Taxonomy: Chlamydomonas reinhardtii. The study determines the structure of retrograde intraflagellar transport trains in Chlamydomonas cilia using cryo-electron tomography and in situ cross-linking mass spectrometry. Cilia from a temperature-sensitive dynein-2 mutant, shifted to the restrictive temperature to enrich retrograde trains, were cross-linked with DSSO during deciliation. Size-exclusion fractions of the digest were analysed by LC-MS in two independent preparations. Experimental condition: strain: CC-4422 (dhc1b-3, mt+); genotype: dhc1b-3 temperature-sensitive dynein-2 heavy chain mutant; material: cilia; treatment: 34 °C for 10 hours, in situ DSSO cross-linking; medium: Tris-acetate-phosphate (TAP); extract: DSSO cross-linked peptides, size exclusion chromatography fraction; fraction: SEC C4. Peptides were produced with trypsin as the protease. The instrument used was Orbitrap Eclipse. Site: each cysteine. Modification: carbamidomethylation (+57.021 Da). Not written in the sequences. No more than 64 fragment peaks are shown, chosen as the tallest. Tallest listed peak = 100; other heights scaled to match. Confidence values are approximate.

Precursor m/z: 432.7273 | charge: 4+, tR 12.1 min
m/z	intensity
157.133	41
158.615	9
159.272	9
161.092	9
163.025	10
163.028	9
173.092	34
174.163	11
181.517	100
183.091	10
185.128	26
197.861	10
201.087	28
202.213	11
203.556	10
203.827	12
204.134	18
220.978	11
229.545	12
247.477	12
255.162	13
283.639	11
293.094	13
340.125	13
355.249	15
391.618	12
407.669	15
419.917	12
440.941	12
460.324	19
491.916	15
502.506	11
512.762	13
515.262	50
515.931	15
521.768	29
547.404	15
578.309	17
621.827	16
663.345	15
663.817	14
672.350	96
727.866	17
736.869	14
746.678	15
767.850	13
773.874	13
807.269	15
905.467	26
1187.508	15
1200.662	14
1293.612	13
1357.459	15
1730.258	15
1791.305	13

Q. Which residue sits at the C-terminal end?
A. K, lysine.

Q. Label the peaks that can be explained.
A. 672.350 -> y13 2+ | 515.262 -> y15 3+ | 157.133 -> a2 | 521.768 -> y10 2+ | 185.128 -> b2 | 905.467 -> y9 | 460.324 -> y4 | 204.134 -> y2 | 578.309 -> y11 2+ | 727.866 -> y14-H2O 2+ | 621.827 -> y12 2+ | 663.345 -> y13-H2O 2+ | 736.869 -> y14 2+ | 512.762 -> y10-H2O 2+ | 340.125 -> internal-HSD

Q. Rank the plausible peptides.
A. LAAETSIHSDAGDKKGK
Assignment confidence: firm, 99%

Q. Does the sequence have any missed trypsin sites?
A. Missed cleavage count: 2; located after K14 and K15.

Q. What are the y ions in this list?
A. y2, y4, y9, y10, y11, y12, y13, y14 and y15.

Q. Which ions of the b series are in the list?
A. b2.